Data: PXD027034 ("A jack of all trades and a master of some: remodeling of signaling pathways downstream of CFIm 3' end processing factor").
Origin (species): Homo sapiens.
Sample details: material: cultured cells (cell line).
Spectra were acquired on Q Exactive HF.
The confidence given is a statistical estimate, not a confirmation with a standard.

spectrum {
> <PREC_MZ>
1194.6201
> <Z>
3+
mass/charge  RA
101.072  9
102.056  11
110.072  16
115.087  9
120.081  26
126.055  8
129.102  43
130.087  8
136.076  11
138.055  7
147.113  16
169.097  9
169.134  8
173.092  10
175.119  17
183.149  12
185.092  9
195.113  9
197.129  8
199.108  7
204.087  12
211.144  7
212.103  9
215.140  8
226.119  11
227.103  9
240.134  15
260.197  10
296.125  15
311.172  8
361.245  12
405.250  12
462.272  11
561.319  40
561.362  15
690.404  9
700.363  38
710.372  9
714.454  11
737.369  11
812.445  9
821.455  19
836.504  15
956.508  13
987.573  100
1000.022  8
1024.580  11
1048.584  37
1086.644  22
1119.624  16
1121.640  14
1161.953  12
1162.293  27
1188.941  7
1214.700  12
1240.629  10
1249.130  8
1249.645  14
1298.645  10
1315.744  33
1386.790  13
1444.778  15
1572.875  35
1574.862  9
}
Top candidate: TASPLPLRPDAPVEKS[+79.9663]PEETATQVPSLESLTLK
Certainty: very strong, 98%
Molecular formula: C154H258N39O56P; Precursor mass error: +3.0 ppm; Species: Homo sapiens
Identified fragments:
987.573 y9
129.102 y1-H2O
1048.584 b10
1572.875 b15
1315.744 b13
1162.293 precursor-H3PO4³⁺+i
1086.644 y10
821.455 b16-H3PO4²⁺
147.113 y1
1119.624 b11
836.504 b8
561.362 y5
1444.778 b14
1386.790 y13
956.508 y18-H3PO4²⁺
361.245 y3
183.149 int PL-CO
1161.953 precursor-H3PO4³⁺
1214.700 y11
102.056 immonium E
260.197 y2
173.092 b2
169.097 int AP
690.404 y6
101.072 immonium Q
185.092 int SP
227.103 int PE
169.134 int PV-CO
130.087 y1-NH3
215.140 int LT
197.129 int PV
1188.941 precursor-NH3³⁺
199.108 int PE-CO
211.144 int PL